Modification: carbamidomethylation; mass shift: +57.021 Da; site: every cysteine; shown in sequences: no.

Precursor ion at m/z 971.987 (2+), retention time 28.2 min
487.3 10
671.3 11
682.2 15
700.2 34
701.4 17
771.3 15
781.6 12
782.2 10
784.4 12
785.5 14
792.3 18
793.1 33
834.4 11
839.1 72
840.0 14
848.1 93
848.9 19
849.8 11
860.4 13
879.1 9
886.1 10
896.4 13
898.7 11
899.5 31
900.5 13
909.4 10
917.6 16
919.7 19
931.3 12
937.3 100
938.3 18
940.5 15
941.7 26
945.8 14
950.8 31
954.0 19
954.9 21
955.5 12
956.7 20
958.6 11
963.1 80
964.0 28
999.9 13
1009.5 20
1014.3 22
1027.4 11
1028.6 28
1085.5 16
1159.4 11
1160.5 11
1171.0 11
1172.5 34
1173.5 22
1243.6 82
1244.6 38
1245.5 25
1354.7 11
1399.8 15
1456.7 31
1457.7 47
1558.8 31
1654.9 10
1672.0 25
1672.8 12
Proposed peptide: TFHTGGVASADDITQGLPR (prob. 99%)
Formula: C83H131N25O29; Backbone bonds with an ion: 11 of 18; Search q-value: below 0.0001; Protein's organism: Eubacterium limosum; Measured neutral mass: 1941.959 Da; Order not shown by the fragments: T1-F2, H3-T4, G6-V7, T14-G16, L17-R19
Peak labels: b4 = 487.3, y6 = 671.3, b7-H2O = 682.2, b7 = 700.2, b7 isotope = 701.4, b8 = 771.3, y7 = 784.4, y17^2+ = 848.1, y8 = 899.5, y8 isotope = 900.5, prec-H2O^2+ = 963.1, y9 = 1014.3, y10 = 1085.5, b12 = 1159.4, y11 = 1172.5, y11 isotope = 1173.5, y12 = 1243.6, y12 isotope = 1244.6, y14 = 1399.8, y15 = 1456.7, b16 = 1558.8

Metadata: Source organism: Eubacterium limosum. Experimental condition: strain: ATCC 8486; genome: CP019962.1; material: cells; treatment: gamma-butyrobetaine as growth substrate; dose: 50 mM; medium: defined anaerobic low salt medium. The digestion used trypsin. For these measurements the instrument was Orbitrap Fusion. Expect fragment mass errors of up to 0.5 m/z.